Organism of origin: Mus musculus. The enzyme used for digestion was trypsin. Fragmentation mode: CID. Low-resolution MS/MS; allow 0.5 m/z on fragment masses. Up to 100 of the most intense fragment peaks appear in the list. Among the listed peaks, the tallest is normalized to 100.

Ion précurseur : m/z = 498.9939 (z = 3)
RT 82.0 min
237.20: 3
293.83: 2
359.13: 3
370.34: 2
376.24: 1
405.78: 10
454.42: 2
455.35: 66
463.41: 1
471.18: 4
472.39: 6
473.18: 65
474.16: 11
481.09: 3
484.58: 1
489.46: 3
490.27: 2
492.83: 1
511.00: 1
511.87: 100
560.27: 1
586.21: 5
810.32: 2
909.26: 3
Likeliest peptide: (+229.16)-DPALLAVIPK(+229.16)
Estimated confidence: 0.90
Modifications: a TMT 6/10/11-plex tag on the N-terminus and a TMT 6/10/11-plex tag on K10
Formula: C65[13C]8H125N13[15N]2O17
Calculated monoisotopic mass: 1493.9587 Da
Error: +0.8 ppm
Matched intensity: 89%
Ion assignments:
- 511.87: b8^2
- 455.35: b7^2
- 473.18: y2
- 474.16: y2 isotope
- 405.78: b6^2
- 586.21: y3
- 359.13: y1-NH3
- 237.20: y2^2
- 909.26: b7
- 810.32: b6